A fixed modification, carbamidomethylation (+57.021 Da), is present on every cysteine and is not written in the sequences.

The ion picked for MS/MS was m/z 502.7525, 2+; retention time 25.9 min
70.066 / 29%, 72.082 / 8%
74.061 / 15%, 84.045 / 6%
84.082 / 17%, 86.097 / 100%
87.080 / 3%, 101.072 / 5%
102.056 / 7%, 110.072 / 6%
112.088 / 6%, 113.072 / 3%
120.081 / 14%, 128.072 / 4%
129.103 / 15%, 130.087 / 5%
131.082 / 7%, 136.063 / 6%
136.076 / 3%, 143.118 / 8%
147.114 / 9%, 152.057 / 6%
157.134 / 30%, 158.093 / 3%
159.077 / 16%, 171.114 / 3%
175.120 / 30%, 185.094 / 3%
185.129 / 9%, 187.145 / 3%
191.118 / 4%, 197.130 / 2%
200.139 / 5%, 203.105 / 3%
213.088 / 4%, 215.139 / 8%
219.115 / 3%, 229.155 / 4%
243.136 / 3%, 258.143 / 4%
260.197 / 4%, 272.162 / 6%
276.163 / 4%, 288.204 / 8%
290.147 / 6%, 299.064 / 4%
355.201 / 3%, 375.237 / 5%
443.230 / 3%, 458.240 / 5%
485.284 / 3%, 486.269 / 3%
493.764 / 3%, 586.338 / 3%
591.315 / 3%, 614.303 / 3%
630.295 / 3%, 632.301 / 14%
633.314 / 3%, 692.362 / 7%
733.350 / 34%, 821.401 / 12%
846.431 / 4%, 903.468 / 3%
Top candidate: TGLTENVDR
Confidence: 0.99
Chemical formula: C40H69N13O17
Calculated mass: 1003.4934 Da
Matched intensity: 52%
Backbone bonds with an ion: 5 of 8
Protein match: Zinc finger protein 318 (ZNF318, Q5VUA4)
Order not fixed by the main ion series: T1-G2, E5-V7
Fragment ions:
  72.082 V immonium
  74.061 a1
  84.045 E-H2O immonium
  86.097 L/I immonium
  102.056 E immonium
  112.088 R-NH3 immonium
  131.082 a2
  143.118 int(GL-CO)
  158.093 y1-NH3
  159.077 b2
  171.114 int(GL)
  175.120 y1
  187.145 int(LT-CO)
  197.130 int(LT-H2O)
  215.139 int(LT)
  272.162 b3
  290.147 y2
  355.201 b4-H2O
  443.230 y8-H2O 2+
  632.301 y5
  733.350 y6
  846.431 y7

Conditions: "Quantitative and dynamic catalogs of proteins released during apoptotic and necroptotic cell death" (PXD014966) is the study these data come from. The sample was prepared from Homo sapiens. Sample conditions: time: 3 h; method: label-free. Proteins were digested with trypsin. The data were collected using HCD fragmentation.